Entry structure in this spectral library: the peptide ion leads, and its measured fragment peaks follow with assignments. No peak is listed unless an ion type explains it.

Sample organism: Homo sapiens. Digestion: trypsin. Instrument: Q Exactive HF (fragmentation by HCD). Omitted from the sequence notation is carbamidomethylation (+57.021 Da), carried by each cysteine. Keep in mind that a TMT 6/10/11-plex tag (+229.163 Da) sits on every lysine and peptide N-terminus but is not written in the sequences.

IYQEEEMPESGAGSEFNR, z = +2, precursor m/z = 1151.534
112.09[47] <imm. R-NH3>
120.08[47] <imm. F>
136.08[75] <imm. Y>
158.09[53] <y1-NH3>
175.12[172] <y1>
217.08[25] <internal ES>
227.10[39] <internal PE>
230.17[1000] <intact tag>
241.08[45] <internal EE-H2O>
259.09[27] <internal EE>
272.13[54] <y2-NH3>
292.13[26] <internal YQ>
314.13[31] <internal PES>
315.26[253] <a1>
343.25[368] <b1>
436.23[86] <y3>
478.32[56] <a2>
506.32[170] <b2>
606.38[44] <a3>
634.38[146] <b3>
709.33[41] <y6>
735.42[76] <a4>
763.42[126] <b4>
837.38[27] <y8>
864.47[33] <a5>
892.46[144] <b5>
924.42[86] <y9>
993.51[70] <a6>
1021.50[177] <b6>
1134.53[49] <b7-H2O>
1281.55[59] <y12>
1410.59[43] <y13>
Match probability: 99%

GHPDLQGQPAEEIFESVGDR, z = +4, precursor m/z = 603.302
120.08[1000] <imm. F>
141.10[292] <internal PA-CO>
158.09[210] <y1-NH3>
169.10[395] <internal PA>
173.06[205] <internal GD>
175.12[817] <y1>
213.09[158] <internal PD>
230.17[229] <intact tag>
241.08[151] <internal EE-H2O>
249.12[165] <internal FE-CO>
259.09[226] <internal EE>
273.12[99] <y2-NH3>
277.12[187] <internal FE>
287.19[88] <b1>
290.15[211] <y2>
298.14[424] <internal PAE>
318.67[687] <b4(2+)>
330.14[188] <y3-NH3>
346.14[93] <internal FES-H2O>
347.17[229] <y3>
357.18[134] <internal DLQ>
364.15[88] <internal FES>
375.21[263] <b5(2+)>
396.26[167] <a2>
424.25[820] <b2>
427.18[233] <internal PAEE>
439.24[500] <b6(2+)>
446.23[135] <y4>
467.75[414] <b7(2+)>
523.27[87] <b8-NH3(2+)>
531.78[788] <b8(2+)>
533.27[628] <y5>
636.33[460] <b4>
644.30[122] <y6-H2O>
662.31[406] <y6>
749.41[268] <b5>
809.38[566] <y7>
877.47[163] <b6>
922.46[139] <y8>
934.49[160] <b7>
1034.56[101] <a8>
1051.50[89] <y9>
1062.55[441] <b8>
Match probability: 99%

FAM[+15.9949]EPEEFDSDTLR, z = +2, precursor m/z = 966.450
112.09[44] <imm. R-NH3>
120.08[123] <imm. F>
158.09[120] <y1-NH3>
175.12[555] <y1>
187.14[140] <internal TL-CO>
199.11[56] <internal EP-CO>
215.14[69] <internal TL>
227.10[87] <internal EP>
230.17[1000] <intact tag>
271.18[81] <y2-NH3>
286.10[51] <internal SDT-H2O>
288.20[95] <y2>
304.11[78] <internal SDT>
349.24[697] <a1>
356.14[104] <internal EPE>
372.22[55] <y3-NH3>
377.24[509] <b1>
389.25[682] <y3>
420.28[166] <a2>
448.28[420] <b2>
504.28[53] <y4>
531.31[309] <b3-CH4SO>
573.30[52] <y5-H2O>
591.31[764] <y5>
595.31[64] <b3>
618.24[81] <internal PEEFD>
660.36[464] <b4-CH4SO>
696.36[47] <a4>
724.35[80] <b4>
853.40[116] <y7>
886.45[104] <b6-CH4SO>
934.45[294] <p-CH4SO(2+)>
982.45[118] <y8>
1015.49[116] <b7-CH4SO>
1190.53[38] <y10-H2O>
1208.54[420] <y10>
1277.59[91] <b9-CH4SO>
1319.58[61] <y11-H2O>
1337.58[77] <y11>
1420.62[80] <y12-CH4SO>
1479.65[61] <b11-CH4SO>
1491.66[122] <y13-CH4SO>
Match probability: 99%